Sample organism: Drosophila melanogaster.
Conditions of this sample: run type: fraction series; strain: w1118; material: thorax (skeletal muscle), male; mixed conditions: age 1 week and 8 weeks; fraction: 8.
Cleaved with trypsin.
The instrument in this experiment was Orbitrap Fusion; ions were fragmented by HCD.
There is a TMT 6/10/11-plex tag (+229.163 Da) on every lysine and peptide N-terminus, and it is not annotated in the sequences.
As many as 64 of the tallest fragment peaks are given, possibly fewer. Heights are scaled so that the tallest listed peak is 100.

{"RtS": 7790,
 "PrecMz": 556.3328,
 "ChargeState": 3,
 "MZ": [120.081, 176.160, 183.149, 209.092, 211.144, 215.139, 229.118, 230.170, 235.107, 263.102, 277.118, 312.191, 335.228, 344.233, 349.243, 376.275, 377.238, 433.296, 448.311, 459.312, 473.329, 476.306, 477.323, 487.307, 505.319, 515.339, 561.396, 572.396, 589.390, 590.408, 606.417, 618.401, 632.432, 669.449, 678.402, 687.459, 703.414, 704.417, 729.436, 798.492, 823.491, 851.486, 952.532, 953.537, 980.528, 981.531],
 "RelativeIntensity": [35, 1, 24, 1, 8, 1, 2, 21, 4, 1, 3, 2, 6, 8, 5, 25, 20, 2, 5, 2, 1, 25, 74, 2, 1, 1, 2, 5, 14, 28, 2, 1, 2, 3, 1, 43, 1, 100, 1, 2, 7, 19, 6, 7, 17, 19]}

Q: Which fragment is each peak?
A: 376.275 y1 +K | 477.323 y2 +T | 590.408 y3 +L | 687.459 y4 +P | 344.233 y4++ | 377.238 b1 +F | 476.306 b2 +V | 589.390 b3 +L | 704.417 b4 +D | 851.486 b5 +F | 980.528 b6 +E | 459.312 y2-H2O | 572.396 y3-H2O | 669.449 y4-H2O | 335.228 y4-H2O++ | 798.492 y5-H2O | 349.243 a1 | 448.311 a2 | 561.396 a3 | 823.491 a5 | 952.532 a6 | 183.149 int. PL-CO | 211.144 int. PL | 215.139 int. LT | 229.118 int. LD | 235.107 int. DF-CO | 263.102 int. DF | 277.118 int. FE | 312.191 int. PLT | 120.081 immonium F | 230.170 cleaved tag | 953.537 a6 M+1 | 981.531 b6 M+1

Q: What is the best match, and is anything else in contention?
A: FVLDFEPLTK 0.99

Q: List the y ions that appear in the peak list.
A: y1, y2, y3 and y4.

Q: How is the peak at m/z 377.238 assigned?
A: m/z 377.238 represents b1, namely the first residue (F), charge 1+.

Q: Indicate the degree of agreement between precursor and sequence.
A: m/z (calc) = 556.3322; error = +1.1 ppm.